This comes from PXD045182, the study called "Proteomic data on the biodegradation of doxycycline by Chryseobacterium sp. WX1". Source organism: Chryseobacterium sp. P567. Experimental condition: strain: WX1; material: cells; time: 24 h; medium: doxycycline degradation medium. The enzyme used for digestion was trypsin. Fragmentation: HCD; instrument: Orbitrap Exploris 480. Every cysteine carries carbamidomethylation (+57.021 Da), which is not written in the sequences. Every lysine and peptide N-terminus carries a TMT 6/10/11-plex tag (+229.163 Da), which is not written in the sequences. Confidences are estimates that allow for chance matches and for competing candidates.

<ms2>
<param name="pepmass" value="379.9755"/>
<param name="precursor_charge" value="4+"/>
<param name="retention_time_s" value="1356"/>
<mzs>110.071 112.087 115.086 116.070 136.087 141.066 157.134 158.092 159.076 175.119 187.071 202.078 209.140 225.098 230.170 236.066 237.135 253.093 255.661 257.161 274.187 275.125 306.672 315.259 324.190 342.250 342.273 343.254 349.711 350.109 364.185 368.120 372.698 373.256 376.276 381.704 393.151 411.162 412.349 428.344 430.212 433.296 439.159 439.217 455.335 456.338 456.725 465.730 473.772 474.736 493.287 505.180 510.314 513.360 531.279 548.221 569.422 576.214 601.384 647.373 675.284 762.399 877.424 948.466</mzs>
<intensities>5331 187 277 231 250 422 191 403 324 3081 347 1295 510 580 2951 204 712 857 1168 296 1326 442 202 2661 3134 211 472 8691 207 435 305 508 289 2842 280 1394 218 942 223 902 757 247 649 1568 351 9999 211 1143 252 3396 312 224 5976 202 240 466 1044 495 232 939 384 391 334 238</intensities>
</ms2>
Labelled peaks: immonium H = 110.071; immonium R-NH3 = 112.087; y1-NH3 = 158.092; internal AD-CO = 159.076; y1 = 175.119; internal AD = 187.071; internal HV-CO = 209.140; internal DH-CO = 225.098; whole tag = 230.170; internal HV = 237.135; internal DH = 253.093; y4 2+ = 255.661; y2-NH3 = 257.161; y2 = 274.187; internal HH = 275.125; a1 = 315.259; y5 2+ = 324.190; b1 = 343.254; internal DDH = 368.120; y6-H2O 2+ = 372.698; y3 = 373.256; y6 2+ = 381.704; a2 = 428.344; y7-H2O 2+ = 430.212; internal ADDH = 439.159; y7 2+ = 439.217; b2 = 456.338; y8-H2O 2+ = 465.730; y8 2+ = 474.736; y4-NH3 = 493.287; internal DDHH = 505.180; y4 = 510.314; y9 2+ = 531.279; b3 = 569.422; y5 = 647.373; y6 = 762.399; y7 = 877.424; y8 = 948.466
Proposed sequence: ILIADDHHVVR 99%
Modifications: only the fixed ones; Precursor error: +0.3 ppm; Cleavages seen: 10 of 10; Order taken from the database: none